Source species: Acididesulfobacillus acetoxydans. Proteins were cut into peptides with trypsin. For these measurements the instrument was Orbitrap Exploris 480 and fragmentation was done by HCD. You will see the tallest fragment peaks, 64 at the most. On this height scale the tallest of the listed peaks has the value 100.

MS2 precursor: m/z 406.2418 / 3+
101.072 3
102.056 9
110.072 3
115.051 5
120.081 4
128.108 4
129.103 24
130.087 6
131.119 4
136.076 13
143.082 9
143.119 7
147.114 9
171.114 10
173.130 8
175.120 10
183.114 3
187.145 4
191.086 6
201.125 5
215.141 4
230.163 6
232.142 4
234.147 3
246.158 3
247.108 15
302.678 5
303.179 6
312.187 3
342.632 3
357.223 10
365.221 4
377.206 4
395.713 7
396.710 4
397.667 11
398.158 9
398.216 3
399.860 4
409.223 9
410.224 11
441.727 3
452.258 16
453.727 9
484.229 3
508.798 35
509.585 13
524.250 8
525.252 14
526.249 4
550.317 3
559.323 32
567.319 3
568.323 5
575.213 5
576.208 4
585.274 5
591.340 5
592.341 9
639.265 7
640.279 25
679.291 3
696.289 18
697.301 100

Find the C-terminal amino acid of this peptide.
Arginine (R)

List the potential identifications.
VTLLSEDKRR (secure)

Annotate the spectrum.
y1 175.120, y3++ 230.163, y6++ 395.713, y7++ 452.258, y8++ 508.798, y9++ 559.323, b2 201.125, y9-H2O++ 550.317, b2-H2O 183.114, a2 173.130, imm. E 102.056

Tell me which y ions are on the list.
y1, y3, y6, y7, y8 and y9.